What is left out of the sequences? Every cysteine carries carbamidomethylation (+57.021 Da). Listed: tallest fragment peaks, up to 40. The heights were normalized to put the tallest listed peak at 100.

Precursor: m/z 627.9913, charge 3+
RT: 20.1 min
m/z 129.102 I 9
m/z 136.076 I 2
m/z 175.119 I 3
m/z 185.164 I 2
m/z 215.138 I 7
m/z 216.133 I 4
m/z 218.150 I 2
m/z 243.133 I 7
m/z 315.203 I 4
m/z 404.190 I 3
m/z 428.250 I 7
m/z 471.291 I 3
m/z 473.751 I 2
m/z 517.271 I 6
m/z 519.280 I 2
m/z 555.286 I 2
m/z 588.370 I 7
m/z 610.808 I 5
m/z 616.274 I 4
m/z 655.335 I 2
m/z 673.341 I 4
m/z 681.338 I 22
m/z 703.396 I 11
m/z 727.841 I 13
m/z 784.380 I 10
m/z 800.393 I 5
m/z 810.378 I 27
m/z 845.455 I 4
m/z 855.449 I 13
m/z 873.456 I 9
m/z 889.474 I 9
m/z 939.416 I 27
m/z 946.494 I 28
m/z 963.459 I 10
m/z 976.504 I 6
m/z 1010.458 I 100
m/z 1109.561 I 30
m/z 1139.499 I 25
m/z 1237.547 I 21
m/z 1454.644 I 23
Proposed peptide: SKVLSEEYGWDKEIAK
Conf.: 0.99
Precursor error: +0.0 ppm
Cleavages seen: 9 of 15
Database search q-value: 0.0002
Measured neutral mass: 1880.952 Da
Order not fixed by the main ion series: S1-K2, S5-E7, K12-I14, A15-K16
Assignments:
1109.561 y9
946.494 y8
727.841 y12++
703.396 y6
784.380 y13++
129.102 y1-H2O
889.474 y7
588.370 y5
216.133 b2
315.203 b3
218.150 y2
555.286 y9++
473.751 y8++
136.076 immonium Y

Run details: Sample from Polytomella sp. SAG 198.80. Recorded for this sample: strain: SAG 198.80; material: cells; medium: HAP medium with acetate (1 gC/L); time: exponential growth phase. For digestion, trypsin was used. The mass spectrometer used for acquisition was Q Exactive HF.